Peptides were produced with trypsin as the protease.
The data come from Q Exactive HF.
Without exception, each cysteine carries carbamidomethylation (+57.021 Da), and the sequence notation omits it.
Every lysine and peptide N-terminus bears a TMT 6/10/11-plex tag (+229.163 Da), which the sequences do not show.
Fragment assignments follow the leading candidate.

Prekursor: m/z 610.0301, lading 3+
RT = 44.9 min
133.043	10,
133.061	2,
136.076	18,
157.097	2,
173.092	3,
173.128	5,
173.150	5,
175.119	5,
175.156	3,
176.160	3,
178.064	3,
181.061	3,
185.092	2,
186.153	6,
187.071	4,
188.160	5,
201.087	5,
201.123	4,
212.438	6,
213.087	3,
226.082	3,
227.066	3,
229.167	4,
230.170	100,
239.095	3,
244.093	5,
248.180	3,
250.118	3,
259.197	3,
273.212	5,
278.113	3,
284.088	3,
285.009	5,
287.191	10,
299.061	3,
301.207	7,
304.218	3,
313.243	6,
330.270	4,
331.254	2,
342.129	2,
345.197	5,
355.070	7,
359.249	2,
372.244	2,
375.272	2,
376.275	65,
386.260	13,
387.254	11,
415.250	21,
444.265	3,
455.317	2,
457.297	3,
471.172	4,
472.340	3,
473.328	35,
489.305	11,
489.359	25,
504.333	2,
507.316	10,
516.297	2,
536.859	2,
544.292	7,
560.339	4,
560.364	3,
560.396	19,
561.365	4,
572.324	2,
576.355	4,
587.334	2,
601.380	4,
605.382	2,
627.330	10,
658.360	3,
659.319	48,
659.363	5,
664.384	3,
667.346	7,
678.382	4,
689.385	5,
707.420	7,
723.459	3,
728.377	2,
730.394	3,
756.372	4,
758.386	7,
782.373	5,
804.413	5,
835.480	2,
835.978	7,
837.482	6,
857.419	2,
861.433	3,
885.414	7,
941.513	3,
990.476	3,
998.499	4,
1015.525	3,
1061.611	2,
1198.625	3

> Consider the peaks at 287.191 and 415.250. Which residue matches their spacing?
A residue mass of 128.059, that of glutamine (Q), matches the observed gap of 128.059.

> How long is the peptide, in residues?
Length: 10 residues.

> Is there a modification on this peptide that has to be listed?
No, nothing to report.

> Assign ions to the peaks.
230.170 -> intact tag, 259.197 -> a1, 287.191 -> b1, 342.129 -> internal-PDE, 359.249 -> y1-NH3, 376.275 -> y1, 387.254 -> a2, 415.250 -> b2, 455.317 -> y2-H2O, 471.172 -> internal-PDEE, 472.340 -> y4(2+), 473.328 -> y2, 536.859 -> y5(2+), 601.380 -> y6(2+), 627.330 -> b4, 678.382 -> b8(2+), 707.420 -> y8(2+), 728.377 -> a5, 756.372 -> b5, 857.419 -> a6, 885.414 -> b6, 941.513 -> internal-PDEELK, 998.499 -> b7

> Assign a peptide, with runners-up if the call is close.
GQPDEELKPK
Posterior probability: 0.99

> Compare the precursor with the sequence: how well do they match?
Error in ppm: -1.4 (calculated m/z 610.0310).

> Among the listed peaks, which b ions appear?
b1, b2, b4, b5, b6, b7 and b8.

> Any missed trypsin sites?
The peptide contains none.

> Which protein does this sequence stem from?
Tyrosine--tRNA ligase, cytoplasmic (Yars1, Q91WQ3), residues 475 to 484.